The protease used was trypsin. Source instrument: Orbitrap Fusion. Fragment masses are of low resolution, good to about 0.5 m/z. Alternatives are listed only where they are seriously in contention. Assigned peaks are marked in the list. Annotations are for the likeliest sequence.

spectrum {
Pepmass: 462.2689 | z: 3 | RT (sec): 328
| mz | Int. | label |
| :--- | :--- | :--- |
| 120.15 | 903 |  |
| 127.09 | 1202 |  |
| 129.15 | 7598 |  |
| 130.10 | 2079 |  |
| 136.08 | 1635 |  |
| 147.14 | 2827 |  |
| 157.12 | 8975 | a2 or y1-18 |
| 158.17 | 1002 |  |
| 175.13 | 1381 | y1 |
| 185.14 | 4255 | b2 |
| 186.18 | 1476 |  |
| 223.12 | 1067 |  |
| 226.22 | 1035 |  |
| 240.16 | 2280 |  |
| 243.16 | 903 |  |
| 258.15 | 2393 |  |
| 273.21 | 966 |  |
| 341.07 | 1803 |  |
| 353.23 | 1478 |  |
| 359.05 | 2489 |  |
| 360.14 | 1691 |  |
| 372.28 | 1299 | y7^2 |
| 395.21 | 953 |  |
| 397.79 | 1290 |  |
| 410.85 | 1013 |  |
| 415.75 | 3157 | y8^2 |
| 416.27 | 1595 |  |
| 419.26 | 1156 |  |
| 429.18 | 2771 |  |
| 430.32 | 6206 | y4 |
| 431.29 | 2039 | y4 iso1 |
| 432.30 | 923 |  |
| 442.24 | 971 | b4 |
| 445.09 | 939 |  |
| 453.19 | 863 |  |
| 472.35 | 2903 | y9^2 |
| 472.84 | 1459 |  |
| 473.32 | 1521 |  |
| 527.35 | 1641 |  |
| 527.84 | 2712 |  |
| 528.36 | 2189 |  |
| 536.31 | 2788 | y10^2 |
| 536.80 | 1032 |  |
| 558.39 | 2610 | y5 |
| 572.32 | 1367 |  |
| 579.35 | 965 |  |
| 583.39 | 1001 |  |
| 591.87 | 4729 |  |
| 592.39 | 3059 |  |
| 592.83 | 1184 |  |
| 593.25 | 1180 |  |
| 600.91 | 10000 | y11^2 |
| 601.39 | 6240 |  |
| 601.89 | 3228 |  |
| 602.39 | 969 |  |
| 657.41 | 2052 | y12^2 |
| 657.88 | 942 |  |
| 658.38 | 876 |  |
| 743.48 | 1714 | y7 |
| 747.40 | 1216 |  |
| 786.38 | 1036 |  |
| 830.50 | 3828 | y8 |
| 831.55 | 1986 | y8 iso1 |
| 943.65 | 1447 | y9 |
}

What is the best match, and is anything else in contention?
ALEQISGKKPSAR (prob. 0.99)

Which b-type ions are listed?
b2 and b4.